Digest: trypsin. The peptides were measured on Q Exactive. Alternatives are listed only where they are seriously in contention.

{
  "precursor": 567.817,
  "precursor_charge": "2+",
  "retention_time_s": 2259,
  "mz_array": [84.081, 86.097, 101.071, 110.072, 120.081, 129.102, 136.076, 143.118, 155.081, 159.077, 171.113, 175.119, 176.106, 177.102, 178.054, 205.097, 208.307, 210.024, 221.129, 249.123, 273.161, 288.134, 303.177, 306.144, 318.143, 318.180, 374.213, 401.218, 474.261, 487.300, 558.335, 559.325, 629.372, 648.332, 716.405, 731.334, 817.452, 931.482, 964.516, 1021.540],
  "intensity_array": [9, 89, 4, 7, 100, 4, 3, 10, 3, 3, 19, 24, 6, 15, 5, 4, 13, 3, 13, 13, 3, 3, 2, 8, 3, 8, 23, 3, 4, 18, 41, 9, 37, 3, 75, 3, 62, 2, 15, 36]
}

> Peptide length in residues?
11 amino acid residues.

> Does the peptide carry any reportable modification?
The answer is no.

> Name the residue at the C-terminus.
R, arginine.

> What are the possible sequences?
IGFTSAAIAQR, probability 0.99

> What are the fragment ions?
{"imm L/I": 86.097, "imm Q": 101.071, "imm F": 120.081, "a2": 143.118, "int SA": 159.077, "b2": 171.113, "y1": 175.119, "int GF-CO": 177.102, "int GF": 205.097, "int FT-CO": 221.129, "int FT": 249.123, "int GFT-H2O": 288.134, "y2": 303.177, "int GFT": 306.144, "b3": 318.180, "y3": 374.213, "b4-H2O": 401.218, "y4": 487.300, "y5": 558.335, "y6": 629.372, "b7": 648.332, "y7": 716.405, "y8": 817.452, "y9": 964.516, "y10": 1021.540}

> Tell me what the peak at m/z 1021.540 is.
That's y10 at m/z 1021.540, in other words the last 10 residues (GFTSAAIAQR), charge 1+.

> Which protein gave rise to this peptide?
Molybdenum ABC transporter ATPase (RAM_08190, A0A9R0NT07), residues 90 to 100.

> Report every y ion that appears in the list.
y1, y2, y3, y4, y5, y6, y7, y8, y9 and y10.